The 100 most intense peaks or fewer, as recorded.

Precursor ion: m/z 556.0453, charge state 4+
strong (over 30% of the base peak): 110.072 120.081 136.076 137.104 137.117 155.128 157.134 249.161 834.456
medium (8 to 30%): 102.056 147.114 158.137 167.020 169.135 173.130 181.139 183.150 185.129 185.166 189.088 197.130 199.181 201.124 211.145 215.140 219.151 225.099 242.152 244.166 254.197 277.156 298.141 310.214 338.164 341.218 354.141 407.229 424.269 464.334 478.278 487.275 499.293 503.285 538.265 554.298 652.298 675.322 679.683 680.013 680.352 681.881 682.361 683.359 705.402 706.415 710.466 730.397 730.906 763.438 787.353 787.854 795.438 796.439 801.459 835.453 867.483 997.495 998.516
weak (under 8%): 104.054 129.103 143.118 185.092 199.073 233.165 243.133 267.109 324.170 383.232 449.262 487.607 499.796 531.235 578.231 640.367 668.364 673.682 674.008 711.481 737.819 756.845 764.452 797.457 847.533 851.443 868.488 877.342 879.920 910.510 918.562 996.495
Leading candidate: AISHEHSPSDLEAHFVPLVK(+8)
Match confidence: very high
Molecular formula: C94[13C]6H153N25[15N]2O30; Theoretical neutral mass: 2220.1419 Da; Mass error: +4.6 ppm; Share of listed intensity explained: 42%; Backbone bonds with an ion: 12 of 19; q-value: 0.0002; Organism: Homo sapiens; Order not fixed by the main ion series: A1-I2, S3-E5, S9-D10, L11-E12, F15-V16, P17-L18
Marked peaks:
155.128 → y1
254.197 → y2
464.334 → y4
710.466 → y6
847.533 → y7
424.269 → y7++
918.562 → y8
681.881 → y12++
730.397 → y13++
487.275 → y13+++
679.683 → y18+++
185.129 → b2
538.265 → b5
675.322 → b6
338.164 → b6++
531.235 → b10++
652.298 → b12++
137.117 → y1-H2O
157.134 → a2
244.166 → a3
310.214 → VPL internal
354.141 → SHE internal
102.056 → imm. E
110.072 → imm. H
120.081 → imm. F
158.137 → a2 isotope
487.607 → y13+++ isotope
680.013 → y18+++ isotope
680.352 → y18+++ 2nd isotope

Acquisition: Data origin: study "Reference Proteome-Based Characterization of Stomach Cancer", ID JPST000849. The sample material stems from Homo sapiens. Quantitative proteomic characterization of stomach (gastric) cancer cell lines using a SILAC-labelled reference proteome as an internal standard. Several gastric cancer cell lines (SNU-1, SNU-5, SNU-16, MKN-45, MKN-74) were analysed with replicates and peptide fractionation. Experimental condition: strain: SNU-16; material: cells; health: stomach cancer; fraction: fraction 6. The protease used was trypsin. Precursors were fragmented using HCD; instrument: Q Exactive.